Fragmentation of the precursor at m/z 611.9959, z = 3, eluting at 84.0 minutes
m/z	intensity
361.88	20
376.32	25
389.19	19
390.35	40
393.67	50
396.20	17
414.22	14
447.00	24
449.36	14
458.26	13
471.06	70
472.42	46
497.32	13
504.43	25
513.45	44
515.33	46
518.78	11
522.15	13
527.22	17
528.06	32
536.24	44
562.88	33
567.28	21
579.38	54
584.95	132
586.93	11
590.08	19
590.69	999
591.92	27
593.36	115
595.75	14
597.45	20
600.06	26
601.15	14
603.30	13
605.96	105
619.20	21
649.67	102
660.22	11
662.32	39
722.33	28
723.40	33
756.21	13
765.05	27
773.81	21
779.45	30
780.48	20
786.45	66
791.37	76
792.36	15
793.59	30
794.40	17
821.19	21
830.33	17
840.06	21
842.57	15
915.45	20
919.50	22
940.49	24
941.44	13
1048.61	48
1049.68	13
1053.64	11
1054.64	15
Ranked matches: {"(tmt)-ALTFEQEHLM(ox)TLR": "99%"}
Molecular formula: C78[13C]4H133N20[15N]O24S
Theoretical neutral mass: 1832.9658 Da
Mass error: +0.1 ppm
Explained intensity: 26%
Cleavages seen: 8 of 12
Species: Paratrimastix pyriformis
Residues the ladder does not order: A1-T3, T11-R13
Ion assignments:
361.88	20	n/a
376.32	25	n/a
389.19	19	n/a
390.35	40	n/a
393.67	50	y6++
396.20	17	n/a
414.22	14	n/a
447.00	24	n/a
449.36	14	n/a
458.26	13	n/a
471.06	70	n/a
472.42	46	n/a
497.32	13	n/a
504.43	25	n/a
513.45	44	n/a
515.33	46	b3
518.78	11	n/a
522.15	13	n/a
527.22	17	n/a
528.06	32	n/a
536.24	44	y4
562.88	33	n/a
567.28	21	n/a
579.38	54	n/a
584.95	132	n/a
586.93	11	n/a
590.08	19	n/a
590.69	999	n/a
591.92	27	n/a
593.36	115	b8++
595.75	14	n/a
597.45	20	n/a
600.06	26	n/a
601.15	14	n/a
603.30	13	n/a
605.96	105	precursor-H2O+++
619.20	21	n/a
649.67	102	b9++ or y5
660.22	11	n/a
662.32	39	b4
722.33	28	n/a
723.40	33	b10++
756.21	13	n/a
765.05	27	n/a
773.81	21	n/a
779.45	30	n/a
780.48	20	n/a
786.45	66	y6
791.37	76	b5
792.36	15	b5 iso1
793.59	30	n/a
794.40	17	n/a
821.19	21	n/a
830.33	17	n/a
840.06	21	n/a
842.57	15	n/a
915.45	20	n/a
919.50	22	b6
940.49	24	n/a
941.44	13	n/a
1048.61	48	b7
1049.68	13	b7 iso1
1053.64	11	n/a
1054.64	15	n/a

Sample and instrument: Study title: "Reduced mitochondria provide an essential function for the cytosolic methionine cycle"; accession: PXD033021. The biological material was derived from Paratrimastix pyriformis. Sample details: material: cells; tmt channels: differential centrifugation subcellular fractions (LOPIT). Proteins were digested with trypsin. Acquisition: CID on Orbitrap Fusion. Fragment masses are of low resolution, good to about 0.5 m/z.